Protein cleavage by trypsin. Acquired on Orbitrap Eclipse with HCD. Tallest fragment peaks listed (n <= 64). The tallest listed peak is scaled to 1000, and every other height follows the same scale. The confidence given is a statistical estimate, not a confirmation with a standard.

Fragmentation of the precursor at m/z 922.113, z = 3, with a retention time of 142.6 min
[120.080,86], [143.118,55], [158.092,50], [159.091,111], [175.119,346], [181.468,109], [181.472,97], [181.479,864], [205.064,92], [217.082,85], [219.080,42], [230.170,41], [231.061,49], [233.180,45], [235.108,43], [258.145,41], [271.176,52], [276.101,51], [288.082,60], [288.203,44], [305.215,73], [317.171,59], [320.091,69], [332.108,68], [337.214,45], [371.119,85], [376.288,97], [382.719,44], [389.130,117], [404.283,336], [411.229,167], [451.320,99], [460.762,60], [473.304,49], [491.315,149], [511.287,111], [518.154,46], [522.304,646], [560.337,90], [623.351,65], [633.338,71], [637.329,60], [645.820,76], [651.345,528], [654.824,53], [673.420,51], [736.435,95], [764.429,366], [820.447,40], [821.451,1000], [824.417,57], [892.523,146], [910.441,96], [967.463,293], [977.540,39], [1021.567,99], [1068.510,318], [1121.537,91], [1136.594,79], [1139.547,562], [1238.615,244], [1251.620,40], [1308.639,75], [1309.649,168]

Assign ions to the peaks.
120.080 immonium F; 158.092 y1-17; 159.091 immonium W; 175.119 y1; 205.064 int(GM(+15.99)); 217.082 int(TD); 219.080 int(M(+15.99)A); 231.061 int(DD); 235.108 int(SF); 258.145 int(GVT); 271.176 y2-17; 276.101 int(GM(+15.99)A); 288.082 int(DDG); 288.203 y2; 305.215 intact tag; 320.091 int(DGM(+15.99)); 332.108 int(TDD); 376.288 a1; 389.130 int(TDDG); 404.283 b1; 473.304 b2-18; 491.315 b2; 522.304 y4; 623.351 a3; 633.338 b3-18; 637.329 y5; 651.345 b3; 736.435 a4; 764.429 b4; 821.451 b5; 910.441 y7; 967.463 y8; 1021.567 b7; 1068.510 y9; 1121.537 y10-18; 1136.594 b8; 1139.547 y10; 1238.615 y11; 1251.620 b9; 1308.639 b10; 1309.649 y12

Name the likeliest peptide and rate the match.
* (+304.21)-VSC(+57.02)LGVTDDGM(+15.99)AVATGSWDSFLR, 99%

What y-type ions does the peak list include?
y1, y2, y4, y5, y7, y8, y9, y10, y11 and y12.

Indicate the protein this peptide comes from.
Guanine nucleotide-binding protein subunit beta-4 (GNB4, Q9HAV0, Homo sapiens), residues 315 to 337 (shared; other genes: 1).